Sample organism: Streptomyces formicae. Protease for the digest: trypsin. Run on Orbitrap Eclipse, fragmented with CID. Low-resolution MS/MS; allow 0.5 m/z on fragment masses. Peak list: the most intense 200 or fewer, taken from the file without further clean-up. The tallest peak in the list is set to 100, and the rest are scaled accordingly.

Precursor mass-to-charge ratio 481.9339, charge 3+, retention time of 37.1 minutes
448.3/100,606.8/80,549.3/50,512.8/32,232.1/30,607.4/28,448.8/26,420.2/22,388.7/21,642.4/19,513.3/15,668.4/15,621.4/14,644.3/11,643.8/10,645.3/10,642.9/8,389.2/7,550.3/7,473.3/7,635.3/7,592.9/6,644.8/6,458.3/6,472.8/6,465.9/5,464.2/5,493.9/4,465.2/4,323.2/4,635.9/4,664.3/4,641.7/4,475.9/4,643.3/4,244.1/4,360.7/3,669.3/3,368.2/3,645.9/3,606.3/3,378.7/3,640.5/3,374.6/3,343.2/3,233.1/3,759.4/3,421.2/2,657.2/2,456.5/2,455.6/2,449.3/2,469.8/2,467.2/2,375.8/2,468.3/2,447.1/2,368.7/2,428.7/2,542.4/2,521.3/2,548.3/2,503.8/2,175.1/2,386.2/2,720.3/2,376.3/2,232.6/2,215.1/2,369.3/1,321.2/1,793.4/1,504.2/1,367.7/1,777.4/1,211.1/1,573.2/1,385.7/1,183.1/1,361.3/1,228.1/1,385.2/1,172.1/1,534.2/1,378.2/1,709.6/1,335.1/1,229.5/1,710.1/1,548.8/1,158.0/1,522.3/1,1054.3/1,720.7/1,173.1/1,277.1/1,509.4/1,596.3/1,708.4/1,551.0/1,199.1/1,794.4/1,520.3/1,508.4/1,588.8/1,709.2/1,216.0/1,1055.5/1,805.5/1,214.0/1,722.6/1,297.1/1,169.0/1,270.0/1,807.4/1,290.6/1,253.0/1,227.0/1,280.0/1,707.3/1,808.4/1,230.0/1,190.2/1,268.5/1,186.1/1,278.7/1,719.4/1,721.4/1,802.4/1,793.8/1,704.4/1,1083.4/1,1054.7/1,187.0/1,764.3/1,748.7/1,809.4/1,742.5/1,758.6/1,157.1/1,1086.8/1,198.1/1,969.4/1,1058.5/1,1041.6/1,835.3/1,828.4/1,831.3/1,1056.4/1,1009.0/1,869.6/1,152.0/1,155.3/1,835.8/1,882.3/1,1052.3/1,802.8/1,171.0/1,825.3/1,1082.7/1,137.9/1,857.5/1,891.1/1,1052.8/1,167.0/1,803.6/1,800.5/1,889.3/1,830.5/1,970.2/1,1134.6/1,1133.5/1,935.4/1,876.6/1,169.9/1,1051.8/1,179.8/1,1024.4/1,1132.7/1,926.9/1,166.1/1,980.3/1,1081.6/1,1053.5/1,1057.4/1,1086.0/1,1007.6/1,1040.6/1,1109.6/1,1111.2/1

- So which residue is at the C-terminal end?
  R, that is, arginine.

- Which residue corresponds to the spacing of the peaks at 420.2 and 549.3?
  That is a gap of 129.1, so it matches glutamate (E) (residue mass 129.0).

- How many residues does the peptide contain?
  Number of residues: 10.

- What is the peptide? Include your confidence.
  [TMTpro]-DEARPLPEGR - firm

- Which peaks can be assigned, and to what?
  m/z 232.1: y2 +GR
m/z 458.3: y4 +PE
m/z 668.4: y6 +PL
m/z 448.3: y8++ +AR
m/z 512.8: y9++ +E
m/z 420.2: b1 +[TMTpro]-D
m/z 549.3: b2 +E
m/z 388.7: b4++ +AR
m/z 493.9: b6++ +PL
m/z 606.8: b8++ +PE
m/z 635.3: b9++ +G
m/z 343.2: y3-H2O
m/z 759.4: b4-NH3
m/z 421.2: b1 13C
m/z 550.3: b2 13C
m/z 669.3: y6 13C

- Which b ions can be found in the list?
  b1, b2, b4, b6, b8 and b9.

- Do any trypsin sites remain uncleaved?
  The peptide contains none.

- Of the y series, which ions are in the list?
  y2, y4, y6, y8 and y9.

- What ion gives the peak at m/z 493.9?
  The annotation at m/z 493.9 is b6++, which stands for the first 6 residues (DEARPL), charge 2+.